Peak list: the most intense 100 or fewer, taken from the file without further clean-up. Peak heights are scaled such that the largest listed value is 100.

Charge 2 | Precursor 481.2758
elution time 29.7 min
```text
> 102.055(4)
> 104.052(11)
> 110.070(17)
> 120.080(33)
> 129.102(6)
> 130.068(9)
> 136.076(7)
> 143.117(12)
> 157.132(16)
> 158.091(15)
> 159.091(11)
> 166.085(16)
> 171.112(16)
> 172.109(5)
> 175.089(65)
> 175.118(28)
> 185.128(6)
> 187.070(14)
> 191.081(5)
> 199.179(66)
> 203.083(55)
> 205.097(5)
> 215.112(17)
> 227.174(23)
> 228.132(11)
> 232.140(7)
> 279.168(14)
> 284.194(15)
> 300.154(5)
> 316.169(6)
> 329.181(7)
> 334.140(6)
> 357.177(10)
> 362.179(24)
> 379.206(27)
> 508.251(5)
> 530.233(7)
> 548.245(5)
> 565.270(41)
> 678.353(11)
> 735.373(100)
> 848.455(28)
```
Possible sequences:
- ILGLGEFGR	99%
Mods: none | Molecular formula: C44H72N12O12 | Share of listed intensity explained: 67% | Bond coverage: 8 of 8 | Protein match: Echinoderm microtubule-associated protein-like 1 (CSKR_111618, A0A8T1MGX4) | Location: 280-288 | Protein's organism: Clonorchis sinensis | Order not shown by the fragments: none
Fragment ions:
mz,ion
102.055,E immonium
120.080,F immonium
143.117,int LG-28
158.091,y1-17
171.112,int LG
175.118,y1
187.070,int GE
199.179,a2
205.097,int FG
215.112,y2-17
227.174,b2
228.132,int GLG
232.140,y2
284.194,b3
300.154,int LGE
334.140,int GEF
357.177,int GLGE
362.179,y3-17
379.206,y3
508.251,y4
548.245,y5-17
565.270,y5
678.353,y6
735.373,y7
848.455,y8

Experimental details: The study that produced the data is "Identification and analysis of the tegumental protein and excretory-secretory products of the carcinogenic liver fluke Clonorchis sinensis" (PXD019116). The study's record names Rattus norvegicus and Clonorchis sinensis. The sample: time: adult stage. Proteins were subjected to digestion with trypsin. Run on LTQ Orbitrap Elite.